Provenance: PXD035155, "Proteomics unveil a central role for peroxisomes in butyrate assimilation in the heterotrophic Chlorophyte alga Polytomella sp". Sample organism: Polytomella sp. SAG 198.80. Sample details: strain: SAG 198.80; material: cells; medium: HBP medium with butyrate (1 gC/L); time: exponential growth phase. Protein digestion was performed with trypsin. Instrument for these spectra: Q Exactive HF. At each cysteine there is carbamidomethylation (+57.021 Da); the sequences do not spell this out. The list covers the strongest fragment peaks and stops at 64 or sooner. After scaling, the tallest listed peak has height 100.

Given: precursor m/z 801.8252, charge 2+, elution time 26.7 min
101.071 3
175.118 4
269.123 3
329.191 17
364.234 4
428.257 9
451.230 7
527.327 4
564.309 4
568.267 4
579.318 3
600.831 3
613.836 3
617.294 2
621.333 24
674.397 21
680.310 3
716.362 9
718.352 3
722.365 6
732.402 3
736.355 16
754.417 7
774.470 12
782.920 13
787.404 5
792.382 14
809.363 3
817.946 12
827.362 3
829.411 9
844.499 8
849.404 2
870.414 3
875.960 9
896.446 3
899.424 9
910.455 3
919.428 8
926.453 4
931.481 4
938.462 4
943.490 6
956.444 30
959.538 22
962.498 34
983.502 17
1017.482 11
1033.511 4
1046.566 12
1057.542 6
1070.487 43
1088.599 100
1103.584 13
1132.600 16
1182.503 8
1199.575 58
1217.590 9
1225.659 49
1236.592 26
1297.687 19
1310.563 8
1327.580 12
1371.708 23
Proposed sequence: DCQENGYDGIFER
Est. probability: 99%
Modified residues: only the fixed ones
Chemical formula: C66H95N19O26S
Precursor error: -3.6 ppm
Explained intensity: 21%
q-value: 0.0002
Source protein: Uncharacterized protein (PPAR00522_LOCUS66, A0A7S0UM08)
Observed mass: 1601.636 Da
Stretches of unproven order: D1-C2, Q3-E4, F11-E12
Fragment matches:
175.118 → y1
451.230 → y3
564.309 → y4
621.333 → y5
736.355 → y6
899.424 → y7
956.444 → y8
1070.487 → y9
1327.580 → y11
718.352 → y6-H2O
1182.503 → y10-NH3
1310.563 → y11-NH3
101.071 → Q immonium